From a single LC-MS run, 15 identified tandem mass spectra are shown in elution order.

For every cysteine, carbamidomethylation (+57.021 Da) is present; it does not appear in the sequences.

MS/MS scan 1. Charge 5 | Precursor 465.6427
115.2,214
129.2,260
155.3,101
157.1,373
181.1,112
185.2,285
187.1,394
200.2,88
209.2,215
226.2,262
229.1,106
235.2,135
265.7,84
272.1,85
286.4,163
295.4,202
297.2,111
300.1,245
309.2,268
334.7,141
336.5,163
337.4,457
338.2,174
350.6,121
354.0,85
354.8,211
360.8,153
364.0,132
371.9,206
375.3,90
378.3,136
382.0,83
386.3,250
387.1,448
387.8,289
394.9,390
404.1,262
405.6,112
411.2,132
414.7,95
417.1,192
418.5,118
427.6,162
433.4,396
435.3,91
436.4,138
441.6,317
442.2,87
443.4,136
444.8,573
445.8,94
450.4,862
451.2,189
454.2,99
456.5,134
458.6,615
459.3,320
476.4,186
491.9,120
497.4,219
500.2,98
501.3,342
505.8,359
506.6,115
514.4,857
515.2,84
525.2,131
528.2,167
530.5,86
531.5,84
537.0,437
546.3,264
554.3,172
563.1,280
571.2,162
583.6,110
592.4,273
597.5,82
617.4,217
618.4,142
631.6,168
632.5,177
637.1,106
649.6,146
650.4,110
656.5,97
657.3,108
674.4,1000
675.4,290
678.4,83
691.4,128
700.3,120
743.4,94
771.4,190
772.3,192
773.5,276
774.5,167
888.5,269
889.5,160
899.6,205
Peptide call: GAAHPHEAQQPQALDVGSLNRK [confident, 99%]
Chemical formula: C98H158N34O32
Protein: Large ribosomal subunit protein uL13 (rplM, A9W605)
Marked peaks: [(129.2, "b2 or y1-18"), (200.2, "b3"), (337.4, "b4"), (433.4, "y12(3+)"), (444.8, "y8(2+)"), (450.4, "b9(2+)"), (501.3, "y9(2+)"), (514.4, "b10(2+)"), (530.5, "y4"), (537.0, "y10(2+)"), (563.1, "b11(2+)"), (571.2, "b6"), (617.4, "y5"), (649.6, "y12(2+)"), (674.4, "y6"), (675.4, "y6+i"), (700.3, "b7"), (771.4, "b8"), (773.5, "y7"), (774.5, "y7+i"), (888.5, "y8"), (889.5, "y8+i"), (899.6, "b9")]

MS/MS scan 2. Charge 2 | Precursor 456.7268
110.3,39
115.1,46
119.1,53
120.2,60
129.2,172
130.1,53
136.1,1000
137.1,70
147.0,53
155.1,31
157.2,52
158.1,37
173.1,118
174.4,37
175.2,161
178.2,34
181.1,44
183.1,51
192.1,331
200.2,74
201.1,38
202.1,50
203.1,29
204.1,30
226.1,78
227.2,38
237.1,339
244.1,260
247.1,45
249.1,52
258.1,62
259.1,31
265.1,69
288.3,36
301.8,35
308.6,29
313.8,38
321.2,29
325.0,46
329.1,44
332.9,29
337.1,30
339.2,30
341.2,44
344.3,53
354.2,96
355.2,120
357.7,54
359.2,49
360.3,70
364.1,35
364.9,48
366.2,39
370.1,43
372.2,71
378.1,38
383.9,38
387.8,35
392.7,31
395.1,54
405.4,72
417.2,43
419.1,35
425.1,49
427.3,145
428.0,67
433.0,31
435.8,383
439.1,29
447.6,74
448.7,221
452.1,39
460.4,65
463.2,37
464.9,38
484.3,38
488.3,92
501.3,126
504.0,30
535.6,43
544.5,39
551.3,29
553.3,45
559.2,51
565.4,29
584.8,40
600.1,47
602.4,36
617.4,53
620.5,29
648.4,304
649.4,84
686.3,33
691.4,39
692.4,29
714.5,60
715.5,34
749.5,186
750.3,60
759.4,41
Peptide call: YTFEQPK [confident, 99%]
Chemical formula: C43H61N9O13
Protein: DNA-directed RNA polymerase subunit beta (rpoB, A9W8N8)
Marked peaks: [(147.0, "y1"), (237.1, "a2"), (244.1, "y2"), (247.1, "b2-18"), (265.1, "b2"), (354.2, "y3-18"), (355.2, "y3-17"), (372.2, "y3"), (448.7, "parent-17(2+)"), (484.3, "y4-17"), (501.3, "y4"), (648.4, "y5"), (649.4, "y5+i"), (749.5, "y6"), (750.3, "y6+i")]

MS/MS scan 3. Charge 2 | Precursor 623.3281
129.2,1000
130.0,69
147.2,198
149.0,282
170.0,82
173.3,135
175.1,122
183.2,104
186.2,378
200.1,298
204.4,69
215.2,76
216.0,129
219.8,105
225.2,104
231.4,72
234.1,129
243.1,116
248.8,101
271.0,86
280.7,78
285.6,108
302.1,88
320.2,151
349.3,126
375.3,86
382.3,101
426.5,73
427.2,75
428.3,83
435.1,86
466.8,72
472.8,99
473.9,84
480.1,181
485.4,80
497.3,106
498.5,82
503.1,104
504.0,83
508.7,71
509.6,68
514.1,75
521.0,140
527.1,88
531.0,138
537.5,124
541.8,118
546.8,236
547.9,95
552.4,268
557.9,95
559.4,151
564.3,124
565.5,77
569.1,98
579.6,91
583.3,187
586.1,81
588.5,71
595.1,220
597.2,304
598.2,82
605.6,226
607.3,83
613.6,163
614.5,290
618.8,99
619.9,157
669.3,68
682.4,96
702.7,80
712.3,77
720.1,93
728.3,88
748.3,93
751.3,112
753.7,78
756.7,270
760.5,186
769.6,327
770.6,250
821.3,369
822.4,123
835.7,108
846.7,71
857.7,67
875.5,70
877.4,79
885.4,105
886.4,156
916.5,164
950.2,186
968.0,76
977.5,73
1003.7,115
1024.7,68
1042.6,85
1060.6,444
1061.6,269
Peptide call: GKGSFSLAYTSK [confident, 99%]
Chemical formula: C56H88N14O18
Protein: DUF3224 domain-containing protein (BK022_11170, A0A1S1P5R9)
Marked peaks: [(129.2, "y1-18"), (147.2, "y1"), (186.2, "b2"), (215.2, "a3"), (225.2, "b3-18"), (234.1, "y2"), (243.1, "b3"), (531.0, "y10(2+)"), (564.3, "b6"), (595.1, "y11(2+)"), (614.5, "parent-18(2+)"), (682.4, "y6"), (769.6, "y7"), (916.5, "y8"), (1003.7, "y9"), (1042.6, "y10-18"), (1060.6, "y10"), (1061.6, "y10+i")]

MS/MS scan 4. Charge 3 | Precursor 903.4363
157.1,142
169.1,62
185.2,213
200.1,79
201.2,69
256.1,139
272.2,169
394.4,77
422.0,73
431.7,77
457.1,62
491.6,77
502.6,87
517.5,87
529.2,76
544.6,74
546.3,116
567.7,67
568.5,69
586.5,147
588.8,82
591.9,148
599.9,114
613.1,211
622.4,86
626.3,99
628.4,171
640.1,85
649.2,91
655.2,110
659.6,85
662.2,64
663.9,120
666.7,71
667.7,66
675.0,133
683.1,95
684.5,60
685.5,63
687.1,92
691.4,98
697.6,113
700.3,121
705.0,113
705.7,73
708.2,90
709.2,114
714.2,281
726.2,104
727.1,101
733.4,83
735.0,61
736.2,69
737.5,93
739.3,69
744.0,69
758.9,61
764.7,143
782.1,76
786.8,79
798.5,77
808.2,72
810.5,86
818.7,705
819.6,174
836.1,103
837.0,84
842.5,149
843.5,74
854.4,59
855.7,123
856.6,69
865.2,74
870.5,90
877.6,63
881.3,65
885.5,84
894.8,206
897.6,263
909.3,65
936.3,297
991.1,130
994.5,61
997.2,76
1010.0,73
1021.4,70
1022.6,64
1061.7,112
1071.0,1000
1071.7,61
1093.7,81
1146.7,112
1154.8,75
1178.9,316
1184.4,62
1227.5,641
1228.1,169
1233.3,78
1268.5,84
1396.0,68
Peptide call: SPAPSEPGDIGSGWDKEKPSREEPR [confident, 99%]
Chemical formula: C115H178N34O42
Protein: Uncharacterized protein (TK0001_5205, A0A1P8QK16)
Marked peaks: [(157.1, "a2 or y1-18"), (185.2, "b2"), (256.1, "b3"), (272.2, "y2"), (628.4, "y10(2+)"), (714.2, "y19(3+)"), (818.7, "y22(3+)"), (870.5, "y7"), (897.6, "parent-18(3+)"), (936.3, "y16(2+)"), (1061.7, "y19-18(2+)"), (1071.0, "y19(2+)"), (1154.8, "b22(2+)"), (1178.9, "y21(2+)"), (1227.5, "y22(2+)")]

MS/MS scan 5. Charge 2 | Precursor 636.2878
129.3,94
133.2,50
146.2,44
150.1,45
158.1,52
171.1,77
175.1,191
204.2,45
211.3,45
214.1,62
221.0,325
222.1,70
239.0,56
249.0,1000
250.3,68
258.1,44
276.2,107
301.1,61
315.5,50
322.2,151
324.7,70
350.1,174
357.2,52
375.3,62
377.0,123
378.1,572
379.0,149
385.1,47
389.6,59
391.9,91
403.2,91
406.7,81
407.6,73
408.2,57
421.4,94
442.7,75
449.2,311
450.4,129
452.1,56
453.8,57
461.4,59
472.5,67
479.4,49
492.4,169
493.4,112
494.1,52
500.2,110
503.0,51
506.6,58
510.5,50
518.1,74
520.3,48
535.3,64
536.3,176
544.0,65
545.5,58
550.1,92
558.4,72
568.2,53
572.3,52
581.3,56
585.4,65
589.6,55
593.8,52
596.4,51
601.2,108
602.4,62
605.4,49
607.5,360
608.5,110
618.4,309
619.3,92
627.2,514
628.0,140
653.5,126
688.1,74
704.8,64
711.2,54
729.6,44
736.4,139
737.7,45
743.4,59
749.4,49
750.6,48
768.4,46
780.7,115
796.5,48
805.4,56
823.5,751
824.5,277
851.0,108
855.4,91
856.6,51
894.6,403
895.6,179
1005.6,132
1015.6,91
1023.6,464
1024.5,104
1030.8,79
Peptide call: (pyro)-QHEASEDAVFR [confident, 99%]
Chemical formula: C54H78N16O20
Protein: DNA-binding response regulator (BK022_18935, A0A1S1P1B5)
Marked peaks: [(175.1, "y1"), (221.0, "a2"), (249.0, "b2"), (322.2, "y2"), (350.1, "a3"), (378.1, "b3"), (379.0, "b3+i"), (403.2, "y3-18 or y7-18(2+)"), (421.4, "y3"), (449.2, "b4"), (450.4, "b4+i"), (492.4, "y4"), (536.3, "b5"), (607.5, "y5"), (608.5, "y5+i"), (627.2, "parent-18(2+)"), (736.4, "y6"), (805.4, "y7-18"), (823.5, "y7"), (824.5, "y7+i"), (894.6, "y8"), (895.6, "y8+i"), (1005.6, "y9-18"), (1023.6, "y9"), (1024.5, "y9+i")]

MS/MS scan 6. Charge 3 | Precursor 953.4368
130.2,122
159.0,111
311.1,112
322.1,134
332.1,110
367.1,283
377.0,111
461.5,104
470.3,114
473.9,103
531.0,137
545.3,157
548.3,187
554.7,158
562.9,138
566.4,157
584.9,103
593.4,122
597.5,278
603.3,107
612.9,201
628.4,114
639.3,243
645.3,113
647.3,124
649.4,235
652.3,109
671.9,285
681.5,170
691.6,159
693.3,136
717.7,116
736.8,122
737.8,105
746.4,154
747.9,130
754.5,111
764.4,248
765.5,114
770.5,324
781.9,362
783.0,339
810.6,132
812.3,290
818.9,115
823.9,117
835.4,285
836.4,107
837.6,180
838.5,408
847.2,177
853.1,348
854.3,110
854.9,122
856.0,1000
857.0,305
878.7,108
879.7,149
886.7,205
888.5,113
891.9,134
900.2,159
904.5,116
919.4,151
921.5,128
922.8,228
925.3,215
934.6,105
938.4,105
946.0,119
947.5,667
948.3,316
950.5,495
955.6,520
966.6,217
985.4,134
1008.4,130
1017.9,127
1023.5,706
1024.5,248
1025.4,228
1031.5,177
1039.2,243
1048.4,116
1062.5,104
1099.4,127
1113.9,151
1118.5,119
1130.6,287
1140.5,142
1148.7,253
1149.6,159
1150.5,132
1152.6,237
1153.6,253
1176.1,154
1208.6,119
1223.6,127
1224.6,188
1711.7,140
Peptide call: GKPDGAAGGAPAPTPDM(ox)QAEGMADTSAATAK [confident, 99%]
Chemical formula: C116H188N34O46S2
Protein: Pyruvate dehydrogenase E1 component subunit beta (pdhB, A0A2N9AQK6)
Marked peaks: [(548.3, "y6"), (597.5, "b7"), (649.4, "y7"), (671.9, "b16-18(2+)"), (746.4, "y8-18"), (754.5, "b17(2+)"), (764.4, "y8"), (765.5, "y8+i"), (835.4, "y9"), (836.4, "y9+i"), (856.0, "y17(2+)"), (950.5, "b12"), (966.6, "y10"), (1023.5, "y11"), (1024.5, "y11+i"), (1039.2, "y21(2+) or b23-18(2+)"), (1148.7, "b14"), (1149.6, "b14+i"), (1152.6, "y12"), (1223.6, "y13")]

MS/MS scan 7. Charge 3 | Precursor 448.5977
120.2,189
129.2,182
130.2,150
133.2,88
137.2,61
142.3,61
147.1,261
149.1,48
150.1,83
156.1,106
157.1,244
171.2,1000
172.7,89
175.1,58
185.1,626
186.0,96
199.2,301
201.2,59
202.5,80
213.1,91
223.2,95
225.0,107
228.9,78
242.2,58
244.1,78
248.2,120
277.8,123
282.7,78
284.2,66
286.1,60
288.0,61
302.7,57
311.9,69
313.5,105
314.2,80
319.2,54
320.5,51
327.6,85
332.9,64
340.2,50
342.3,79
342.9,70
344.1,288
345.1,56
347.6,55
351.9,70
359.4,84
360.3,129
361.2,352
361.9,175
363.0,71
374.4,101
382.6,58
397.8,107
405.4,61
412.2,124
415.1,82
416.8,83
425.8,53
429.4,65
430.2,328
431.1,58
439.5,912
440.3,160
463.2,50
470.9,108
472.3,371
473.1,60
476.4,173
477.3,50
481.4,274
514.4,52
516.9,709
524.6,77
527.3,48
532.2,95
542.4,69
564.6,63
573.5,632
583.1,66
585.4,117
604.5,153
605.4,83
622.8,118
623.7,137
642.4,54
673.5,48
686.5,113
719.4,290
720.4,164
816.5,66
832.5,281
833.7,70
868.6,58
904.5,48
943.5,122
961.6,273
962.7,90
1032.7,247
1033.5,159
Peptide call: VVIAEIDKDLTK [confident, 99%]
Chemical formula: C60H106N14O20
Protein: Host cell attachment protein (BK022_07055, A0A1S1P7E1)
Marked peaks: [(129.2, "y1-18"), (147.1, "y1"), (171.2, "a2"), (199.2, "b2"), (248.2, "y2"), (284.2, "a3"), (313.5, "b6(2+)"), (360.3, "y6(2+)"), (361.2, "y3"), (416.8, "y7(2+)"), (472.3, "y8-18(2+)"), (476.4, "y4"), (477.3, "y4+i"), (481.4, "y8(2+)"), (516.9, "y9(2+)"), (573.5, "y10(2+)"), (604.5, "y5"), (622.8, "y11(2+)"), (719.4, "y6"), (720.4, "y6+i"), (832.5, "y7"), (833.7, "y7+i"), (868.6, "b8"), (961.6, "y8"), (962.7, "y8+i"), (1032.7, "y9"), (1033.5, "y9+i")]

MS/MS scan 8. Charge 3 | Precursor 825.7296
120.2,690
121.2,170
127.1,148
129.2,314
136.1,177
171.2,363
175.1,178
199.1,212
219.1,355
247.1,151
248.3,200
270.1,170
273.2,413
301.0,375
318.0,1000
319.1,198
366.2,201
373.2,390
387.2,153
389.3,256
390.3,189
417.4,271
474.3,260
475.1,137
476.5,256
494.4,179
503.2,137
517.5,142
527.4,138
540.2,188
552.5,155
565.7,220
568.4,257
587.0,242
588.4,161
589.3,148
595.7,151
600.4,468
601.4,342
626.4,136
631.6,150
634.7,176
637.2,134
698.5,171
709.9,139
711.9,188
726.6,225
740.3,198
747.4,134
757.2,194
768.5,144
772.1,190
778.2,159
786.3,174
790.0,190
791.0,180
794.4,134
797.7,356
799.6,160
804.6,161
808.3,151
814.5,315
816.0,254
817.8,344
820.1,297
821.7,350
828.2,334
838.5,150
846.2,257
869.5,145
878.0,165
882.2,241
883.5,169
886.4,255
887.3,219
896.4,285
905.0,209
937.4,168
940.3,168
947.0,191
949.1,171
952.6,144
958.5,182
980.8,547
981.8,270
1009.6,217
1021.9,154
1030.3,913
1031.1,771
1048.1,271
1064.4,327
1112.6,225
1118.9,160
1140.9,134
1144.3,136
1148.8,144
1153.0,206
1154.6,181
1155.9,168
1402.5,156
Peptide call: VAFVVSTEGGM(ox)DIEQVAHDTPEK [confident, 99%]
Chemical formula: C106H167N27O39S
Protein: Succinate--CoA ligase [ADP-forming] subunit beta (sucC, A0A1S1P7B2)
Marked peaks: [(120.2, "immonium F"), (129.2, "y1-18"), (171.2, "b2"), (318.0, "b3"), (373.2, "y3"), (417.4, "b4"), (474.3, "y4"), (726.6, "b14(2+) or y6"), (797.7, "y7"), (820.1, "parent-18(3+)"), (821.7, "y15(2+)"), (886.4, "y16(2+)"), (896.4, "y8"), (937.4, "y17(2+)"), (980.8, "y18(2+)"), (1030.3, "y19(2+)"), (1153.0, "y21(2+)")]

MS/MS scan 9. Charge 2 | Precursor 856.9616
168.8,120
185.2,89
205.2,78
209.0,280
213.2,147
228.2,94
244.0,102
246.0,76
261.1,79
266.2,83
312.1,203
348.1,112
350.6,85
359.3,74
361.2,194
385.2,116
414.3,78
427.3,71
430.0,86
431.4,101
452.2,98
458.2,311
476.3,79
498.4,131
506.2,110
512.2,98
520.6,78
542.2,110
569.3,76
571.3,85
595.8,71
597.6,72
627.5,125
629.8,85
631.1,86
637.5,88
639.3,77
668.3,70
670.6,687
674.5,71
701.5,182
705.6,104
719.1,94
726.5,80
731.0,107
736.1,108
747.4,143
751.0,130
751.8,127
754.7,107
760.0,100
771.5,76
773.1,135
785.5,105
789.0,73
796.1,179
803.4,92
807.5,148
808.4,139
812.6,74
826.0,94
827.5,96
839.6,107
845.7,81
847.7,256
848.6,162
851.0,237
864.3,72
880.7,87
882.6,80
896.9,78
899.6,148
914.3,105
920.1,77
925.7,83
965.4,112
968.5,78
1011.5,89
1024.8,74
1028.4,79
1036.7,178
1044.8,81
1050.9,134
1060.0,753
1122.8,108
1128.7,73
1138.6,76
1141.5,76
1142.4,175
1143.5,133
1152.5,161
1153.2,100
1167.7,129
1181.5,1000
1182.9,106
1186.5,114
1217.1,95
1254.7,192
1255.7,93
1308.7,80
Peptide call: VLVFSMHNDPVIVSR [confident, 99%]
Chemical formula: C77H125N21O21S
Marked peaks: [(185.2, "a2"), (213.2, "b2"), (361.2, "y3"), (431.4, "a4"), (670.6, "y6"), (701.5, "y12(2+)"), (726.5, "b13(2+)"), (751.0, "y13(2+)"), (785.5, "y7"), (882.6, "y8-17"), (899.6, "y8"), (1036.7, "y9"), (1167.7, "y10"), (1254.7, "y11"), (1255.7, "y11+i")]

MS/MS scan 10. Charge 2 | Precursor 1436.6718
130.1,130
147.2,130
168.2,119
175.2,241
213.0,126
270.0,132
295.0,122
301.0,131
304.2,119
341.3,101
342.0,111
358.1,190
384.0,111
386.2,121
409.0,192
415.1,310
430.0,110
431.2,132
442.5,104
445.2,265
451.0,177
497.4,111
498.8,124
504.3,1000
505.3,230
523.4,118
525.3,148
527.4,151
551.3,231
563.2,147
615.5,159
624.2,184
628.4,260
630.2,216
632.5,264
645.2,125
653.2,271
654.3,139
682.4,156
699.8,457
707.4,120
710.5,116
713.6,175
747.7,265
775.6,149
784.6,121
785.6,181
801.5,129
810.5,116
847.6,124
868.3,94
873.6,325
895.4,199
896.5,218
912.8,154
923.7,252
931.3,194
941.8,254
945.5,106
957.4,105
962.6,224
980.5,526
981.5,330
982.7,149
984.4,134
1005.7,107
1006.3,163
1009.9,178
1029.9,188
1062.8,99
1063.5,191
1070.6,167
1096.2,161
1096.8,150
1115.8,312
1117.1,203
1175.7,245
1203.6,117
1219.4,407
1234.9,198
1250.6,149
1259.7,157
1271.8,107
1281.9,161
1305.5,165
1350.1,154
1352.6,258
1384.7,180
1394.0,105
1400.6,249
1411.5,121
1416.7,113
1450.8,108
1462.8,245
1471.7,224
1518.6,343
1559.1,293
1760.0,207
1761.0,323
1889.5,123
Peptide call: AVIGDAGEAEAEPAEAEEASEASAISLER [confident, 99%]
Chemical formula: C118H190N32O51
Protein: DNA gyrase subunit A (gyrA, A0A1P8QMZ6)
Marked peaks: [(175.2, "y1"), (304.2, "y2"), (341.3, "b4"), (504.3, "y4"), (505.3, "y4+i"), (527.4, "b6"), (713.6, "b8"), (775.6, "y7"), (784.6, "b9"), (895.4, "b10-18"), (980.5, "y19(2+)"), (984.4, "b11"), (1062.8, "y10"), (1462.8, "y14"), (1760.0, "y17")]

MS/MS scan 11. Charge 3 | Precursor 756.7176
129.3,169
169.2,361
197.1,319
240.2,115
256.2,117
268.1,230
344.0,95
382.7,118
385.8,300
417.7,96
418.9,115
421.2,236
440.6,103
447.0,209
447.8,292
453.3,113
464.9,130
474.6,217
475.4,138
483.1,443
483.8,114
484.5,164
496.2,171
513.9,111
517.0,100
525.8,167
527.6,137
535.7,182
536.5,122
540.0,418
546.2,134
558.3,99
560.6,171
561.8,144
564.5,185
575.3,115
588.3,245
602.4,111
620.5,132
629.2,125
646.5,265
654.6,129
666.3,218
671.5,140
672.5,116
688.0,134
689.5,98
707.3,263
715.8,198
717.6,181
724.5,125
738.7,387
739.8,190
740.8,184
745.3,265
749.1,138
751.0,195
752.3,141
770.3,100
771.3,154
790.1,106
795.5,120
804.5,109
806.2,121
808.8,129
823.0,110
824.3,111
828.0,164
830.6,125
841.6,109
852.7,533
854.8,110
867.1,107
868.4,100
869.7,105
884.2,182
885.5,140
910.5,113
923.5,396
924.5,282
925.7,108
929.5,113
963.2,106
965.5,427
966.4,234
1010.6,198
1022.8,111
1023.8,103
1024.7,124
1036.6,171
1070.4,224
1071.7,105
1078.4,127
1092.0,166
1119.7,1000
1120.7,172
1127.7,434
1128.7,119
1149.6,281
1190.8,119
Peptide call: ANSGHAGAPMALAPVAYTLWNR [confident, 99%]
Chemical formula: C101H154N30O28S
Protein: Transketolase (tkt, A0AAX3WE77)
Marked peaks: [(447.8, "b10(2+)"), (483.1, "b11(2+)"), (540.0, "b12(2+)"), (575.3, "b13(2+)"), (588.3, "y4"), (666.3, "b8"), (688.0, "y12(2+)"), (751.0, "parent-18(3+)"), (923.5, "y7"), (924.5, "y7+i"), (965.5, "b11"), (966.4, "b11+i"), (1119.7, "y9"), (1120.7, "y9+i"), (1149.6, "b13"), (1190.8, "y10")]

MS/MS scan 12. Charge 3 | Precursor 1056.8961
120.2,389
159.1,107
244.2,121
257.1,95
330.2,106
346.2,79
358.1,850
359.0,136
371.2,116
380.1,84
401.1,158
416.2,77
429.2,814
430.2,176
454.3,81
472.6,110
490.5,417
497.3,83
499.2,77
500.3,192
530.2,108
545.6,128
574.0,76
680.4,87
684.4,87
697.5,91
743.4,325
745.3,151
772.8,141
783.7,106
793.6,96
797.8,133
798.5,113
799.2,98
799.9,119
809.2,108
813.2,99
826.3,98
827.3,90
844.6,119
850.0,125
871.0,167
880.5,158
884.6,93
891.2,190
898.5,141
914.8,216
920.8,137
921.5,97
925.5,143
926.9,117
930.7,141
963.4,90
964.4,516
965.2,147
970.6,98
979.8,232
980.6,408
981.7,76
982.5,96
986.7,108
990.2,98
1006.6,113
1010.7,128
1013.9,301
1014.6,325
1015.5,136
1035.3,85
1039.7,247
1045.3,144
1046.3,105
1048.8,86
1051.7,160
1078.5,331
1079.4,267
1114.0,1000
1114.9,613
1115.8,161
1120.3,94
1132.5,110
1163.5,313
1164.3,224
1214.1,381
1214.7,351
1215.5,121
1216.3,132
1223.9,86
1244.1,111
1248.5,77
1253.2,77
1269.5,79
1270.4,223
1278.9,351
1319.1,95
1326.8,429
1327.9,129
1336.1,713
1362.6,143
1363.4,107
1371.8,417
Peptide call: (pyro)-QVFAANETVAEVSVFGGEKGSVPVVANKPVR [confident, 99%]
Chemical formula: C142H226N38O44
Marked peaks: [(120.2, "immonium F"), (330.2, "a3"), (358.1, "b3"), (359.0, "b3+i"), (371.2, "y3"), (429.2, "b4"), (430.2, "b4+i"), (490.5, "y9(2+)"), (499.2, "y4"), (500.3, "b5"), (684.4, "y6"), (743.4, "b7"), (783.7, "y7"), (797.8, "y16(2+)"), (826.3, "b8-18"), (844.6, "b8"), (871.0, "y17(2+)"), (920.8, "y18(2+)"), (925.5, "b9-18"), (964.4, "y19(2+)"), (979.8, "y9"), (1013.9, "y20(2+)"), (1014.6, "b10"), (1015.5, "b10+i"), (1078.5, "y21(2+) or y10"), (1114.0, "y22(2+)"), (1163.5, "y23(2+)"), (1214.1, "y24(2+)"), (1278.9, "b26(2+)"), (1336.1, "b27(2+)")]

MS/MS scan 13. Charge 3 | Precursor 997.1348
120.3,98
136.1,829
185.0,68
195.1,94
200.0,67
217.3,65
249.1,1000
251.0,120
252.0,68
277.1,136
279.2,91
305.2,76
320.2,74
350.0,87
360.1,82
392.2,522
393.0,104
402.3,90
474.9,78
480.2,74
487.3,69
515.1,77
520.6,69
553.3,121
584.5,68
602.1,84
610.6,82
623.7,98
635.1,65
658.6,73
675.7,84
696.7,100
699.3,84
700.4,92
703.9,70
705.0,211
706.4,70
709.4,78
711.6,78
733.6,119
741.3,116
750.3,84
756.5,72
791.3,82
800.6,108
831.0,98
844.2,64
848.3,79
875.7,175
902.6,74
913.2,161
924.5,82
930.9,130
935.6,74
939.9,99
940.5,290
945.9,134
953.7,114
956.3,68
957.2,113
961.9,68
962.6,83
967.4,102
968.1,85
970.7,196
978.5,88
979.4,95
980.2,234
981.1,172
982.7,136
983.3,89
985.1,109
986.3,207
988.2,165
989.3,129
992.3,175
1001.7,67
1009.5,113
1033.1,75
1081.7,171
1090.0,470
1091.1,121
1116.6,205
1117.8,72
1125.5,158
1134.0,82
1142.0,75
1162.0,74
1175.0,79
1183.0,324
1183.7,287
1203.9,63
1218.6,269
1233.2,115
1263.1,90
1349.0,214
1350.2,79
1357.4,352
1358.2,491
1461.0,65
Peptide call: YIDYADAWIEDQDFKDAETGQLLNR [confident, 99%]
Chemical formula: C133H193N33O46
Protein: PrkA family serine protein kinase (BK022_07615, A0A1S1P685)
Marked peaks: [(120.3, "immonium F"), (136.1, "immonium Y"), (249.1, "a2"), (277.1, "b2"), (392.2, "b3"), (393.0, "b3+i"), (402.3, "y3"), (696.7, "y12(2+)"), (700.4, "y6"), (733.6, "b12-18(2+)"), (741.3, "b6"), (875.7, "y15(2+)"), (939.9, "y16(2+)"), (1001.7, "y9"), (1090.0, "y18(2+)"), (1116.6, "y10"), (1117.8, "y10+i"), (1125.5, "y19(2+)"), (1183.0, "y20(2+)"), (1357.4, "y23(2+)")]

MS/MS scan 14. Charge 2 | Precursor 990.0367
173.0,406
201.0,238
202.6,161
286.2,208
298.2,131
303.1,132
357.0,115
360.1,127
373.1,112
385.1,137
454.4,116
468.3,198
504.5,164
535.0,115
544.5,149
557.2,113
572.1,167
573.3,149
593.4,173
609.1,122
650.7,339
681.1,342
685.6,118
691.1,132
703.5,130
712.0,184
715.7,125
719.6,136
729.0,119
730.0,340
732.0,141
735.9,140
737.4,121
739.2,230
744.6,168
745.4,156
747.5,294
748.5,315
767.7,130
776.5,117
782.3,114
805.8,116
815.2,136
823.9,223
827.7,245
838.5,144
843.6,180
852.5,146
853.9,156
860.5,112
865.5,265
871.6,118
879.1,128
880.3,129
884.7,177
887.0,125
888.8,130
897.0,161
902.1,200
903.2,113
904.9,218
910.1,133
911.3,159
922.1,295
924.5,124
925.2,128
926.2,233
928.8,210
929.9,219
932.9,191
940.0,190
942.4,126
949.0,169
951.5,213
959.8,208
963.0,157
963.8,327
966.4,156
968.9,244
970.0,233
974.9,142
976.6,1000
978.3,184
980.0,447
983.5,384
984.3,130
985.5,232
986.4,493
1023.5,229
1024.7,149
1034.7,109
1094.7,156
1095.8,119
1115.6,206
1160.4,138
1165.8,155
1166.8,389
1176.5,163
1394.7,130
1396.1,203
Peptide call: TVIGDVTQAAYLGPFLWK [probable, 90%]
Chemical formula: C95H143N21O25
Marked peaks: [(173.0, "a2"), (201.0, "b2"), (286.2, "a3"), (468.3, "b5-18"), (557.2, "a6"), (593.4, "y4"), (747.5, "y6"), (860.5, "y7"), (1023.5, "y8"), (1094.7, "y9"), (1095.8, "y9+i"), (1165.8, "y10"), (1394.7, "y12")]

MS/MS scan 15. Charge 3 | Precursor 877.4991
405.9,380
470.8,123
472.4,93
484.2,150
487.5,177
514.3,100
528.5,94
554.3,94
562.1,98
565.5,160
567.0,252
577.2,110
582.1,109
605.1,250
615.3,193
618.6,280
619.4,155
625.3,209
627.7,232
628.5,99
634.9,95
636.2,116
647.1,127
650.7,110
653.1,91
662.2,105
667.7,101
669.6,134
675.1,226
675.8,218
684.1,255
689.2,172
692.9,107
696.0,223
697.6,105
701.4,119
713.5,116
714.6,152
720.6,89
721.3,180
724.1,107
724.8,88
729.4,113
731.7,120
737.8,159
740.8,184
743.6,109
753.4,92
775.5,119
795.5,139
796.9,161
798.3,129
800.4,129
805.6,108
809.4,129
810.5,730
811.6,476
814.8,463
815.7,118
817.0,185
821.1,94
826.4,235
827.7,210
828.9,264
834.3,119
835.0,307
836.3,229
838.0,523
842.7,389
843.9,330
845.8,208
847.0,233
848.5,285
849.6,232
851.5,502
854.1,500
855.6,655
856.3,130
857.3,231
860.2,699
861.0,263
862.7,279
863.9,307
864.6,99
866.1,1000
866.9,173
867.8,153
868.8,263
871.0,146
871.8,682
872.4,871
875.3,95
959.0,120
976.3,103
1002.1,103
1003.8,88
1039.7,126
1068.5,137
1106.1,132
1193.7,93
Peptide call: VTLEDLRPDLTLILDLPPEAGLAR [probable, 90%]
Chemical formula: C118H200N30O37
Protein: Thymidylate kinase (tmk, A0AAX3WMJ0)
Marked peaks: [(405.9, "y8(2+)"), (684.1, "b12(2+)"), (713.5, "y7"), (796.9, "b14(2+) or y15(2+)"), (810.5, "y8"), (811.6, "y8+i"), (854.1, "y16(2+)"), (871.8, "parent-18(3+)"), (1039.7, "b9")]

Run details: The biological material was derived from Methylorubrum extorquens PA1. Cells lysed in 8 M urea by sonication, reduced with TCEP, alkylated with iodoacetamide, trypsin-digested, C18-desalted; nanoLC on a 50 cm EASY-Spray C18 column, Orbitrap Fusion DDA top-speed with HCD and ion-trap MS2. Recorded for this sample: strain: PA1; material: bacterial cells; setting: in planta (Arabidopsis thaliana phyllosphere). The digestion used trypsin. These are HCD spectra acquired on Orbitrap Fusion. Expect fragment mass errors of up to 0.5 m/z.